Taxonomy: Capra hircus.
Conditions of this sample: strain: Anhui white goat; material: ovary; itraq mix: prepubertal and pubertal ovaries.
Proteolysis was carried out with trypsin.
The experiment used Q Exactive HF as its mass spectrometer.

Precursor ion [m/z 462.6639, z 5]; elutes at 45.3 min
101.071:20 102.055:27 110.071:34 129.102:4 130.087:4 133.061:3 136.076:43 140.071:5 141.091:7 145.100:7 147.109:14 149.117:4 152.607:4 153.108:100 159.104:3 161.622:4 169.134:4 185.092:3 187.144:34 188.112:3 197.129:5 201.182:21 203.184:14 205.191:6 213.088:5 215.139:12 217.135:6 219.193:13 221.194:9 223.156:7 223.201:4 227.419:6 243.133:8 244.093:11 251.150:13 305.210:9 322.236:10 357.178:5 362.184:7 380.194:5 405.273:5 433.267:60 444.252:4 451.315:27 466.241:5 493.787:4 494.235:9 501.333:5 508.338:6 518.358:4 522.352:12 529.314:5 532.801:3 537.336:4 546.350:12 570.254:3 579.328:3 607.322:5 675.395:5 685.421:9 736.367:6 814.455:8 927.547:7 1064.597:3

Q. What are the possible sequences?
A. (+304.21)-QLETIDQLHLEYAK(+304.21), secure

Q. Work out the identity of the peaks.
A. Q immonium at 101.07, E immonium at 102.06, H immonium at 110.07, Y immonium at 136.08, whole tag at 305.21, a1 at 405.27, b1 at 433.27, y1 at 451.32, int(DQLH) at 494.24, a2 at 518.36, y2 at 522.35, y6^2 at 532.80, b2 at 546.35, b3 at 675.40, y3 at 685.42, y4 at 814.46, y5 at 927.55, y6 at 1064.60

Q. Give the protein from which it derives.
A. Actinin alpha 4 (A0A8C2RD35), residues 482 to 495; the same sequence is also encoded elsewhere (other genes: 3).